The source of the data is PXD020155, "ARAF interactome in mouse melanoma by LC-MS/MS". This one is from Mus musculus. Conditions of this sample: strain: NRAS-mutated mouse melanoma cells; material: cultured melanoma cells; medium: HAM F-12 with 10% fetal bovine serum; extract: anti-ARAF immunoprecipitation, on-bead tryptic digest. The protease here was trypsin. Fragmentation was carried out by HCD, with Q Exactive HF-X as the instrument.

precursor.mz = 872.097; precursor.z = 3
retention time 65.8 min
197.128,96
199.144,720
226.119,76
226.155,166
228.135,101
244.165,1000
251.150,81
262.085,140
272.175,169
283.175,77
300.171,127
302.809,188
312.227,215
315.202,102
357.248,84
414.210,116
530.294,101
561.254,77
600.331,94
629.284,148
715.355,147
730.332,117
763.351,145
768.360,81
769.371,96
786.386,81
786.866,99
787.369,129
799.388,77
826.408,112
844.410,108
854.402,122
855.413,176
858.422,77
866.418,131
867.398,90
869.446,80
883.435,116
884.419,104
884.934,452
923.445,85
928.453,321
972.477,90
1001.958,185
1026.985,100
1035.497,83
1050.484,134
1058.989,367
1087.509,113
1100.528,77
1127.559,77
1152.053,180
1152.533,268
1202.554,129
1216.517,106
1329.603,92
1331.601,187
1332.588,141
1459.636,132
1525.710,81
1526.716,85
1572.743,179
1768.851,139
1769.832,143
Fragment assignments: {"y2": 244.165, "y3": 357.248, "y5": 600.331, "y6": 715.355, "y9": 1087.509, "y10": 1202.554, "y11": 1331.601, "y12": 1459.636, "y12 2+": 730.332, "y13": 1572.743, "y13 2+": 786.866, "y15": 1768.851, "y15 2+": 884.934, "y16 2+": 928.453, "y17 2+": 1001.958, "y18 2+": 1058.989, "b2": 199.144, "b3": 312.227, "y2-H2O": 226.155, "y18-CH4SO 2+": 1026.985, "y18-NH3 2+": 1050.484, "p-NH3 3+": 866.418, "int. PV": 197.128, "int. NI": 228.135, "int. NM(+15.99)": 262.085, "int. IW-CO": 272.175, "int. IW": 300.171, "int. IWN": 414.210, "y13 2+ M+1": 787.369}
Plausible peptides: {"VVIWNM(+15.99)SPVLQEDDEKDENIPK": "secure"}
Calculated monoisotopic mass: 2613.2632 Da
Share of listed intensity explained: 61%
Protein match: Protein HIRA (Hira, Q61666)
Position in protein: 40-61
Measured neutral mass: 2613.269 Da
Order not fixed by the main ion series: P8-V9, D14-K16, E18-N19, P21-K22